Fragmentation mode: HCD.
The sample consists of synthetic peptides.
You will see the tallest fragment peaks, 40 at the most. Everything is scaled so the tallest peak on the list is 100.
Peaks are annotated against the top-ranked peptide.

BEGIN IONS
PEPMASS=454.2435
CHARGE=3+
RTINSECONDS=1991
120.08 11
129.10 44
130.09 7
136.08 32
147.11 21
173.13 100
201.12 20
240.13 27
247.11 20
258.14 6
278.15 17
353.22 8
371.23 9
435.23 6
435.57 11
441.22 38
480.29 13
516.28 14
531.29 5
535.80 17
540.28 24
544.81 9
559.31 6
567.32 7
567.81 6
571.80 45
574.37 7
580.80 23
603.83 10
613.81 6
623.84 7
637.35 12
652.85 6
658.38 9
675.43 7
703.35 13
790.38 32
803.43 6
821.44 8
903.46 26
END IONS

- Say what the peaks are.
  y1-H2O = 129.10, y1-NH3 = 130.09, Y immonium = 136.08, y1 = 147.11, a2 = 173.13, b2 = 201.12, int EK-H2O = 240.13, int EK = 258.14, y2 = 278.15, int LEK-H2O = 353.22, int LEK = 371.23, y3 = 441.22, y8++ = 516.28, y4 = 540.28, y9-H2O++ = 571.80, y9++ = 580.80, y10++ = 637.35, b6 = 658.38, y5 = 703.35, y6 = 790.38, b7-H2O = 803.43, b7 = 821.44, y7 = 903.46

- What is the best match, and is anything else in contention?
  1) SLEKISYVYMK	99%